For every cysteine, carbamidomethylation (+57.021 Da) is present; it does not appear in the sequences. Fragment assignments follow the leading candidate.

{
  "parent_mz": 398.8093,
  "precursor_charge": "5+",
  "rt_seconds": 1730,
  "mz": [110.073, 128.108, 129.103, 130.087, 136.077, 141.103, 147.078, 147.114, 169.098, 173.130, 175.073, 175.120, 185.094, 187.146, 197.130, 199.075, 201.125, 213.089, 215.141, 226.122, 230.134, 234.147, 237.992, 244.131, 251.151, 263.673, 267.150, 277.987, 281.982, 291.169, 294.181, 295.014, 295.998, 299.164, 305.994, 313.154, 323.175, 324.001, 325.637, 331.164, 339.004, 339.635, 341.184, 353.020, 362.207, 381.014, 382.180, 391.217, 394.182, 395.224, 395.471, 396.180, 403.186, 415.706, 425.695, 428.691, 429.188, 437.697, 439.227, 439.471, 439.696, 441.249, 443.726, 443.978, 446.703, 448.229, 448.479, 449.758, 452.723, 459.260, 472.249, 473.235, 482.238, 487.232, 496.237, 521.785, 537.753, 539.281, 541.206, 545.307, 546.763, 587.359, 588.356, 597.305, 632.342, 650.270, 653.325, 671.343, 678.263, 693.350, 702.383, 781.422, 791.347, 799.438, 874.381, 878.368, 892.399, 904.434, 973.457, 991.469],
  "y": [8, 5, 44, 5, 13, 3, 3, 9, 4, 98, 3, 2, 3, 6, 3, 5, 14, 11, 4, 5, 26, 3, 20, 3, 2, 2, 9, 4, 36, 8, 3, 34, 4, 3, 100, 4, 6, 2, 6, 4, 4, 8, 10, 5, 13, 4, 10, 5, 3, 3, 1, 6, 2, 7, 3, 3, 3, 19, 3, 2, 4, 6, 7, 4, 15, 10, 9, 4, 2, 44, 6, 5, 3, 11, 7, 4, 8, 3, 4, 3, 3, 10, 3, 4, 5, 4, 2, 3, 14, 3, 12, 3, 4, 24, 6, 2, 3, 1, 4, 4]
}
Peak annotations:
147.114  y1
234.147  y2
291.169  y3
362.207  y4
459.260  y5
230.134  y5²⁺
587.359  y6
294.181  y6²⁺
702.383  y7
799.438  y8
267.150  y8³⁺
449.758  y9²⁺
539.281  y15³⁺
597.305  y17³⁺
201.125  b2
439.696  b8²⁺
991.469  b9
496.237  b9²⁺
331.164  b9³⁺
546.763  b10²⁺
129.103  y1-H2O
130.087  y1-NH3
441.249  y5-H2O
781.422  y8-H2O
391.217  y8-H2O²⁺
973.457  b9-H2O
487.232  b9-H2O²⁺
537.753  b10-H2O²⁺
173.130  a2
226.122  internal PAG
313.154  internal PAGS
341.184  internal PDK
110.073  immonium H
Rank 1: SLSSNHDHLTVPDKPAGSK (confidence 0.99)
Modifications: none; Calculated mass: 1988.9916 Da; Precursor error: +9.3 ppm; Intensity explained: 46%; Bond coverage: 13 of 18

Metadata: The sample was prepared from Homo sapiens. MS2 fragmentation method: HCD.